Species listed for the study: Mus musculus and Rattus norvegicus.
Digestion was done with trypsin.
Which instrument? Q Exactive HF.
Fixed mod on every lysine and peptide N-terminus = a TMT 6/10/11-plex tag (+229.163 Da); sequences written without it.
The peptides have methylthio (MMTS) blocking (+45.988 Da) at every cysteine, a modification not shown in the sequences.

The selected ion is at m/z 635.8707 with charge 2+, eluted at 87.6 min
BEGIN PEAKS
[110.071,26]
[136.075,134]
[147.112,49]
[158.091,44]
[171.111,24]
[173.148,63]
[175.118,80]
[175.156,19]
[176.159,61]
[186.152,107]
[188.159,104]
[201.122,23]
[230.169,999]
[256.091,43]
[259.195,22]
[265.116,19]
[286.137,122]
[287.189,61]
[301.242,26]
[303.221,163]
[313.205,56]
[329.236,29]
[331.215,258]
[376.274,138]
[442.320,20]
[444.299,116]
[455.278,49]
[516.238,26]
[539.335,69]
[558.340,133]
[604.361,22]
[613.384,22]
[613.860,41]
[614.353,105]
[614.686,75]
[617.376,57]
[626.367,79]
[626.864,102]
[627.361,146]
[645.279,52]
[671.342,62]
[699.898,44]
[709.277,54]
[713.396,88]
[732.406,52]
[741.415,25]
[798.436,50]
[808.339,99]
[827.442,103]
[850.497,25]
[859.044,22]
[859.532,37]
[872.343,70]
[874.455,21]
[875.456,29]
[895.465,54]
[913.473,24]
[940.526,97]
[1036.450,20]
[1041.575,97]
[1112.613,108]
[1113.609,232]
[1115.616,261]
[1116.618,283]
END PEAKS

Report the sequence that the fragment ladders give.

The 2+ precursor at m/z 635.8707 corresponds to a neutral mass of 1269.727 Da.

y ladder, starting at 19.018 for water plus a proton, read from the C-terminus:
y1 376.274: +357.256 = K(+229.16)
y2 539.335: +163.061 = Y
y3 626.367: +87.032 = S
y4 713.396: +87.029 = S
y5 827.442: +114.046 = N
y6 940.526: +113.084 = L/I
Difference between MH+ and the last y ion: 330.21 = T with the terminal +229.16

b ladder, read from the N-terminal end, beginning with a proton (1.007):
b1 331.215: +330.208 = T with the terminal +229.16
b2 444.299: +113.084 = L/I
b3 558.340: +114.041 = N
b5 732.406: +174.066 = maybe S + S
b6 895.465: +163.059 = Y
From the end of the b ladder to the whole peptide (MH+, less water): 357.26 = K(+229.16)

Peptide matched to the spectrum: TLNSSYK, computed mass 1269.733 Da. The masses do not tell L from I, so that choice is not read from the ladders.

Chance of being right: 99%
Fragment ions: immonium Y = 136.08; whole tag = 230.17; a1 = 303.22; b1 = 331.22; y1 = 376.27; b2 = 444.30; y2 = 539.34; b3 = 558.34; y3 = 626.37; prec-H2O++ = 626.86; prec-NH3++ = 627.36; y4 = 713.40; b5 = 732.41; y5 = 827.44; b6 = 895.47; y6 = 940.53